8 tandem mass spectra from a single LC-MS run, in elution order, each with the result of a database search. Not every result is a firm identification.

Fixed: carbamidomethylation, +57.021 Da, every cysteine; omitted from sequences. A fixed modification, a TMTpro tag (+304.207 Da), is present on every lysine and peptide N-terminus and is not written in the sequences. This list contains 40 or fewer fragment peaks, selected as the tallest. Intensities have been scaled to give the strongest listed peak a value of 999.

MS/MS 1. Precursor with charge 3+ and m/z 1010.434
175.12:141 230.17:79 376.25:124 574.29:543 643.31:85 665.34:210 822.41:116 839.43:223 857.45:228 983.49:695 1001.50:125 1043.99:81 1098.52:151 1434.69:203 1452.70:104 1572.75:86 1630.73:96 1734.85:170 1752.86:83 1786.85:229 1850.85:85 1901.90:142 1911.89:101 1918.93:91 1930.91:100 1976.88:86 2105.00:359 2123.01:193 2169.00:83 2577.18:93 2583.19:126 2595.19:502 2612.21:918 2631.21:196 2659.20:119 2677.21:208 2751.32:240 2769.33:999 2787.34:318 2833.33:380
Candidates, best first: {"ASSDGEGT[Phospho]M[Oxidation]SRPASVDGS[Phospho]PVSPSTNR": "doubtful", "ASSDGEGT[Phospho]M[Oxidation]SRPASVDGSPVS[Phospho]PSTNR": "doubtful", "ASSDGEGTM[Oxidation]S[Phospho]RPASVDGS[Phospho]PVSPSTNR": "doubtful", "ASSDGEGTM[Oxidation]S[Phospho]RPASVDGSPVS[Phospho]PSTNR": "doubtful"}
Observed mass: 3028.280 Da
Fragment assignments under the best match:
175.12 141 y1
230.17 79 ?
376.25 124 b1
574.29 543 y5
643.31 85 y6-H2O
665.34 210 b4
822.41 116 ?
839.43 223 y8-H2O
857.45 228 y8
983.49 695 y10-H3PO4
1001.50 125 ?
1043.99 81 ?
1098.52 151 y11-H3PO4
1434.69 203 ?
1452.70 104 y15-H3PO4
1572.75 86 ?
1630.73 96 ?
1734.85 170 ?
1752.86 83 ?
1786.85 229 ?
1850.85 85 b16-H3PO4
1901.90 142 ?
1911.89 101 ?
1918.93 91 ?
1930.91 100 ?
1976.88 86 ?
2105.00 359 ?
2123.01 193 ?
2169.00 83 ?
2577.18 93 ?
2583.19 126 ?
2595.19 502 ?
2612.21 918 ?
2631.21 196 ?
2659.20 119 ?
2677.21 208 ?
2751.32 240 ?
2769.33 999 ?
2787.34 318 ?
2833.33 380 ?

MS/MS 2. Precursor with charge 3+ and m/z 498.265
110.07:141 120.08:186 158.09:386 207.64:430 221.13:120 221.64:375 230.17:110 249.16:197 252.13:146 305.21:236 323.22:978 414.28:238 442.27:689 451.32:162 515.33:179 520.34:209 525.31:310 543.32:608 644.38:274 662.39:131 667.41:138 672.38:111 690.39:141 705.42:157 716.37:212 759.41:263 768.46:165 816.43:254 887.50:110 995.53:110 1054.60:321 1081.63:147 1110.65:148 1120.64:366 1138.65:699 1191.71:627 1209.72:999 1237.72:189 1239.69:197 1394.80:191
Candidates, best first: {"HTFGGGT[Phospho]K": "fairly confident"}
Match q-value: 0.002
Observed mass: 1491.773 Da
Fragment assignments:
110.07 141 H immonium
120.08 186 F immonium
158.09 386 ?
207.64 430 ?
221.13 120 ?
221.64 375 b1++
230.17 110 ?
249.16 197 ?
252.13 146 ?
305.21 236 intact tag
323.22 978 ?
414.28 238 a1
442.27 689 b1
451.32 162 y1
515.33 179 a2
520.34 209 ?
525.31 310 b2-H2O
543.32 608 b2
644.38 274 ?
662.39 131 a3
667.41 138 ?
672.38 111 b3-H2O
690.39 141 b3
705.42 157 y5-H3PO4
716.37 212 ?
759.41 263 ?
768.46 165 ?
816.43 254 ?
887.50 110 ?
995.53 110 ?
1054.60 321 ?
1081.63 147 ?
1110.65 148 ?
1120.64 366 ?
1138.65 699 ?
1191.71 627 ?
1209.72 999 ?
1237.72 189 ?
1239.69 197 ?
1394.80 191 ?

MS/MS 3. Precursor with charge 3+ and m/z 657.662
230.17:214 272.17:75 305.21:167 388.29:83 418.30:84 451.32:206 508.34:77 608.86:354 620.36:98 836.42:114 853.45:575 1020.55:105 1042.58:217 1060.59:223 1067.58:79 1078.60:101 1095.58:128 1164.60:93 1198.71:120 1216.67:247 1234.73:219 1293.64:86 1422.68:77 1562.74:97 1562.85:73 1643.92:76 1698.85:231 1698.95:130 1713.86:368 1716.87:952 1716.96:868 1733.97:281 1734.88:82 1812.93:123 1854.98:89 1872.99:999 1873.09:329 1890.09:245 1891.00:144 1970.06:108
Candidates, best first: {"RGGYDLES[Phospho]EEK": "confident"}
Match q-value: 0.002
Observed mass: 1969.964 Da
Fragment assignments:
230.17 214 ?
272.17 75 ?
305.21 167 intact tag
388.29 83 ?
418.30 84 ?
451.32 206 y1
508.34 77 ?
608.86 354 ?
620.36 98 ?
836.42 114 b5-NH3
853.45 575 b5
1020.55 105 y6-H3PO4
1042.58 217 ?
1060.59 223 ?
1067.58 79 a7
1078.60 101 ?
1095.58 128 b7
1164.60 93 b8-H3PO4
1198.71 120 ?
1216.67 247 ?
1234.73 219 ?
1293.64 86 b9-H3PO4
1422.68 77 b10-H3PO4
1562.74 97 ?
1562.85 73 ?
1643.92 76 ?
1698.85 231 ?
1698.95 130 ?
1713.86 368 ?
1716.87 952 ?
1716.96 868 ?
1733.97 281 ?
1734.88 82 ?
1812.93 123 ?
1854.98 89 ?
1872.99 999 ?
1873.09 329 ?
1890.09 245 ?
1891.00 144 ?
1970.06 108 ?

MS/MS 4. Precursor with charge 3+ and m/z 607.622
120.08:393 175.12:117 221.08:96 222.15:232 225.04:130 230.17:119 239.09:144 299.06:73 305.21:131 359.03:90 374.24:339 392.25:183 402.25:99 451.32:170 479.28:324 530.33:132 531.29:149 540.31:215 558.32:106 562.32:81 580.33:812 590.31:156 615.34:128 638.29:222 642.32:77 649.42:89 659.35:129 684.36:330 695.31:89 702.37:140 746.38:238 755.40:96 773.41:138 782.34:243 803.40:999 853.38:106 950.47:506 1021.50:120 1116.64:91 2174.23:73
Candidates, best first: {"S[Phospho]PSGSAFGSQENLR": "leaning", "SPS[Phospho]GSAFGSQENLR": "doubtful"}
Observed mass: 1819.844 Da
Fragment assignments under the best match:
120.08 393 F immonium
175.12 117 y1
221.08 96 ?
222.15 232 ?
225.04 130 ?
230.17 119 ?
239.09 144 ?
299.06 73 ?
305.21 131 intact tag
359.03 90 ?
374.24 339 ?
392.25 183 ?
402.25 99 y3
451.32 170 ?
479.28 324 ?
530.33 132 ?
531.29 149 y4
540.31 215 ?
558.32 106 b3-H3PO4
562.32 81 ?
580.33 812 ?
590.31 156 ?
615.34 128 b4-H3PO4
638.29 222 b3-H2O
642.32 77 y5-NH3
649.42 89 ?
659.35 129 y5
684.36 330 ?
695.31 89 b4-H2O
702.37 140 b5-H3PO4
746.38 238 y6
755.40 96 ?
773.41 138 b6-H3PO4
782.34 243 b5-H2O
803.40 999 y7
853.38 106 b6-H2O
950.47 506 y8
1021.50 120 y9
1116.64 91 ?
2174.23 73 ?

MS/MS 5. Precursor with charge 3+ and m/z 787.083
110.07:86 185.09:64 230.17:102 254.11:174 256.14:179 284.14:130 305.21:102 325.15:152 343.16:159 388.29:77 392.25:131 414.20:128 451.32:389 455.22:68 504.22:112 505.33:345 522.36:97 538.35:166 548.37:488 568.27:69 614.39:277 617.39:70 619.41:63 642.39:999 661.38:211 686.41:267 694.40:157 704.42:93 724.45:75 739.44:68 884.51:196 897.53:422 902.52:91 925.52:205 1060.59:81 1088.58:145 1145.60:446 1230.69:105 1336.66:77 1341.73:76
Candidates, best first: {"SLHPWYGITPTSS[Phospho]PK": "fairly confident", "SLHPWYGITPTS[Phospho]SPK": "doubtful"}
Observed mass: 2358.227 Da
Fragment assignments under the best match:
110.07 86 H immonium
185.09 64 ?
230.17 102 ?
254.11 174 ?
256.14 179 int(PW-CO)
284.14 130 int(PW)
305.21 102 intact tag
325.15 152 ?
343.16 159 ?
388.29 77 ?
392.25 131 b1
414.20 128 ?
451.32 389 y1
455.22 68 ?
504.22 112 int(PWYG)
505.33 345 b2
522.36 97 ?
538.35 166 ?
548.37 488 y2
568.27 69 ?
614.39 277 a3
617.39 70 y3-H3PO4
619.41 63 ?
642.39 999 b3
661.38 211 ?
686.41 267 ?
694.40 157 ?
704.42 93 y4-H3PO4
724.45 75 ?
739.44 68 b4
884.51 196 ?
897.53 422 a5
902.52 91 y6-H3PO4
925.52 205 b5
1060.59 81 a6
1088.58 145 b6
1145.60 446 b7
1230.69 105 ?
1336.66 77 ?
1341.73 76 b9-H2O

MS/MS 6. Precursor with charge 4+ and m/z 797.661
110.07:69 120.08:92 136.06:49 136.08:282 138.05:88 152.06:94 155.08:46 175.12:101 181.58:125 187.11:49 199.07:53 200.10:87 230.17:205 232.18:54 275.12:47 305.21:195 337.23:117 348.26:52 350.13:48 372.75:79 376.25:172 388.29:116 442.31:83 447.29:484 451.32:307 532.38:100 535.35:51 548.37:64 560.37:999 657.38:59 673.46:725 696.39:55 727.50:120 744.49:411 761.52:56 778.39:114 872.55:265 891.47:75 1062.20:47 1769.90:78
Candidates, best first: {"AALLAQYADVT[Phospho]DEEDEADKK": "fairly confident", "AALLAQY[Phospho]ADVTDEEDEADKK": "doubtful"}
Observed mass: 3186.615 Da
Fragment assignments under the best match:
110.07 69 ?
120.08 92 ?
136.06 49 ?
136.08 282 Y immonium
138.05 88 ?
152.06 94 ?
155.08 46 ?
175.12 101 ?
181.58 125 ?
187.11 49 ?
199.07 53 ?
200.10 87 int(AQ)
230.17 205 ?
232.18 54 ?
275.12 47 ?
305.21 195 intact tag
337.23 117 ?
348.26 52 a1
350.13 48 int(YAD)
372.75 79 ?
376.25 172 b1
388.29 116 ?
442.31 83 y2++
447.29 484 b2
451.32 307 y1
532.38 100 a3
535.35 51 y4++
548.37 64 ?
560.37 999 b3
657.38 59 y6++
673.46 725 b4
696.39 55 ?
727.50 120 ?
744.49 411 b5
761.52 56 ?
778.39 114 ?
872.55 265 b6
891.47 75 ?
1062.20 47 ?
1769.90 78 y10-H3PO4

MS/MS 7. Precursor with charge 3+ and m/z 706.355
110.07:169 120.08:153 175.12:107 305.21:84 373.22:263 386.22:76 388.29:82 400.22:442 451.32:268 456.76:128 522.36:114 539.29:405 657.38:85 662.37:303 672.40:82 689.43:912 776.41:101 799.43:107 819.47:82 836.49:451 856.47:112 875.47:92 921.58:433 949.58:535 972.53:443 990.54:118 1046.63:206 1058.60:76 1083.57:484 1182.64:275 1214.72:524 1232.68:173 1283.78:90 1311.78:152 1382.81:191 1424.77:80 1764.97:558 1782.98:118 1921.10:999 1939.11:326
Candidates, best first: {"RIDFIPVS[Phospho]PAPS[Phospho]PTR": "confident"}
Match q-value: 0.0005
Observed mass: 2116.043 Da
Fragment assignments:
110.07 169 ?
120.08 153 F immonium
175.12 107 y1
305.21 84 intact tag
373.22 263 y3
386.22 76 ?
388.29 82 ?
400.22 442 ?
451.32 268 ?
456.76 128 ?
522.36 114 ?
539.29 405 y5-H3PO4
657.38 85 ?
662.37 303 ?
672.40 82 b3-NH3
689.43 912 b3
776.41 101 ?
799.43 107 ?
819.47 82 b4-NH3
836.49 451 b4
856.47 112 ?
875.47 92 ?
921.58 433 a5
949.58 535 b5
972.53 443 ?
990.54 118 ?
1046.63 206 b6
1058.60 76 ?
1083.57 484 ?
1182.64 275 ?
1214.72 524 b8-H3PO4
1232.68 173 ?
1283.78 90 ?
1311.78 152 b9-H3PO4
1382.81 191 b10-H3PO4
1424.77 80 ?
1764.97 558 ?
1782.98 118 ?
1921.10 999 ?
1939.11 326 ?

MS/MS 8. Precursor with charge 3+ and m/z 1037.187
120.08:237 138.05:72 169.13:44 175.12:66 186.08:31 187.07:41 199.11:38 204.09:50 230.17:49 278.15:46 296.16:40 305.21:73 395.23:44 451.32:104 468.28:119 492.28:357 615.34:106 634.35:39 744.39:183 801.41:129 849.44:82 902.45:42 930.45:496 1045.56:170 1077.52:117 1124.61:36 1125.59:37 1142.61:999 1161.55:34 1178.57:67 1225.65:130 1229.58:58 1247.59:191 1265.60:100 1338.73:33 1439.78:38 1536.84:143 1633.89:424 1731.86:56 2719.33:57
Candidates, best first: {"YFEGEFTSLPPTLT[Phospho]PPVSQSSLTAR": "confident"}
Observed mass: 3108.539 Da
Fragment assignments:
120.08 237 F immonium
138.05 72 ?
169.13 44 ?
175.12 66 y1
186.08 31 ?
187.07 41 int(EG)
199.11 38 int(PT)
204.09 50 ?
230.17 49 ?
278.15 46 int(PPT-H2O)
296.16 40 int(PPT)
305.21 73 intact tag
395.23 44 int(SLPP)
451.32 104 ?
468.28 119 b1
492.28 357 ?
615.34 106 b2
634.35 39 y6
744.39 183 b3
801.41 129 b4
849.44 82 y8
902.45 42 a5
930.45 496 b5
1045.56 170 y10
1077.52 117 b6
1124.61 36 y11-H2O
1125.59 37 y11-NH3
1142.61 999 y11
1161.55 34 ?
1178.57 67 b7
1225.65 130 y12-H3PO4
1229.58 58 ?
1247.59 191 b8-H2O
1265.60 100 b8
1338.73 33 y13-H3PO4
1439.78 38 y14-H3PO4
1536.84 143 y15-H3PO4
1633.89 424 y16-H3PO4
1731.86 56 y16
2719.33 57 ?

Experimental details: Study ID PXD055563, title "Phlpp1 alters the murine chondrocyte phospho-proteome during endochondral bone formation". The sample under study is from Mus musculus. Experimental condition: material: chondrocytes; extract: phosphopeptide enriched (Fe-NTA); fraction: 12. The protease used was trypsin. Acquisition was done on Orbitrap Fusion Lumos.